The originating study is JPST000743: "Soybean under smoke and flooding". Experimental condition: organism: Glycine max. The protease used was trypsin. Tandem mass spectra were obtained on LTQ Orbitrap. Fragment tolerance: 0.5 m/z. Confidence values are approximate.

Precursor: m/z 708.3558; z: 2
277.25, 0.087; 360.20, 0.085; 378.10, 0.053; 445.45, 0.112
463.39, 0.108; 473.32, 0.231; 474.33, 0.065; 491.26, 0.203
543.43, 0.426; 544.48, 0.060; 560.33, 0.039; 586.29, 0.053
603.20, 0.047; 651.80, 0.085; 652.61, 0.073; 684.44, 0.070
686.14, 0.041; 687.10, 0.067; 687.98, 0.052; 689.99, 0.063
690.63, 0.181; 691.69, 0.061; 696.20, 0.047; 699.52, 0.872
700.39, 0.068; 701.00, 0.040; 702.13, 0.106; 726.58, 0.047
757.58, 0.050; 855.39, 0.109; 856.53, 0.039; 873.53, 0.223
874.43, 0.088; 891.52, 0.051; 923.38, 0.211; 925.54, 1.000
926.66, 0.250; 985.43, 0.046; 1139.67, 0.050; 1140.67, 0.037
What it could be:
1. FETIPDGLPPSDK 90%
Mods: none
Calculated mass: 1414.6980 Da
Bonds covered: 4 of 12
Observed mass: 1414.697 Da
Residues the ladder does not order: F1-E2, P5-L8, P9-K13
Fragment matches:
277.25, 0.087 (b(2)); 360.20, 0.085 (b(3)-H2O); 378.10, 0.053 (b(3)); 445.45, 0.112 (?)
463.39, 0.108 (y(9)^2 or a(4)); 473.32, 0.231 (b(4)-H2O); 474.33, 0.065 (?); 491.26, 0.203 (b(4))
543.43, 0.426 (y(5)); 544.48, 0.060 (y(5)+i); 560.33, 0.039 (a(5)); 586.29, 0.053 (?)
603.20, 0.047 (?); 651.80, 0.085 (?); 652.61, 0.073 (?); 684.44, 0.070 (?)
686.14, 0.041 (?); 687.10, 0.067 (?); 687.98, 0.052 (?); 689.99, 0.063 (?)
690.63, 0.181 (?); 691.69, 0.061 (?); 696.20, 0.047 (?); 699.52, 0.872 (precursor-H2O^2)
700.39, 0.068 (?); 701.00, 0.040 (?); 702.13, 0.106 (?); 726.58, 0.047 (?)
757.58, 0.050 (?); 855.39, 0.109 (b(8)-H2O); 856.53, 0.039 (?); 873.53, 0.223 (b(8))
874.43, 0.088 (b(8)+i); 891.52, 0.051 (?); 923.38, 0.211 (?); 925.54, 1.000 (y(9))
926.66, 0.250 (y(9)+i); 985.43, 0.046 (?); 1139.67, 0.050 (y(11)); 1140.67, 0.037 (y(11)+i)